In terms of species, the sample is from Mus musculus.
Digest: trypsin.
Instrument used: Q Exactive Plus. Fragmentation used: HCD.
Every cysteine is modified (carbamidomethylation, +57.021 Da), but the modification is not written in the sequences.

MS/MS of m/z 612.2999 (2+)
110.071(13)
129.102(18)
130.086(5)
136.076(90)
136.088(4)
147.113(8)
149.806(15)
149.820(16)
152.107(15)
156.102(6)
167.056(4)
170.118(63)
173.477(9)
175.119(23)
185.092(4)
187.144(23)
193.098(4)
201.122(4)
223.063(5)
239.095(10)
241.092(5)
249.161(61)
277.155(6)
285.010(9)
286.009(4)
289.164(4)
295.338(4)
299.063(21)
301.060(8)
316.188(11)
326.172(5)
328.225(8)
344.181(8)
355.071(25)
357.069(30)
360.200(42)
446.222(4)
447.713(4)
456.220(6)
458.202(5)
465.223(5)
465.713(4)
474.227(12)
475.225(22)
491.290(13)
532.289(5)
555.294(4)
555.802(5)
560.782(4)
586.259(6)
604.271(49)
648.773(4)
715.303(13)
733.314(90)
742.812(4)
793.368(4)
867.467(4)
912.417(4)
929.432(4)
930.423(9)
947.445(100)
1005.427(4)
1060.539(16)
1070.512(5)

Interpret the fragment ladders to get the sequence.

Since the precursor at m/z 612.2999 has charge 2+, its neutral mass is 1222.585 Da.

The y series goes from the C-terminus, and its starting value is water plus a proton (19.018):
y1 175.119: +156.101 = R
y2 289.164: +114.045 = N
y3 360.200: +71.036 = A
y4 475.225: +115.025 = D
y5 604.271: +129.046 = E
y6 733.314: +129.043 = E
y(n) 947.445: +214.131 = possibly L/I + T (order not shown)
y(n) 1060.539: +113.094 = L/I
Delta mass, final y ion to intact peptide (MH+): 163.05 = Y

Here is the b series, read from the N-terminus and starting from a proton (1.007):
b2 277.155: +276.148 = possibly L/I + Y (order not shown)
b(n) 491.290: +214.135 = possibly L/I + T (order not shown)

The steps fix YL[gap 214.135]EEDANR, where a mass stands for residues that they leave open. Read L as L or I.

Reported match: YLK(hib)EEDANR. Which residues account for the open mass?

The gap of 214.135 is K(hib), calculated 214.132.
The peptide's calculated mass is 1222.583 Da.

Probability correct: 0.90
Assigned peaks: 136.076 [immonium Y], 175.119 [y1], 249.161 [a2], 277.155 [b2], 289.164 [y2], 316.188 [int K(hib)E-CO], 326.172 [int K(hib)E-H2O], 328.225 [int LK(hib)], 344.181 [int K(hib)E], 360.200 [y3], 458.202 [y4-NH3], 465.223 [y7-H2O²⁺], 465.713 [y7-NH3²⁺], 474.227 [y7²⁺], 475.225 [y4], 491.290 [b3], 586.259 [y5-H2O], 604.271 [y5], 715.303 [y6-H2O], 733.314 [y6], 929.432 [y7-H2O], 930.423 [y7-NH3], 947.445 [y7], 1060.539 [y8]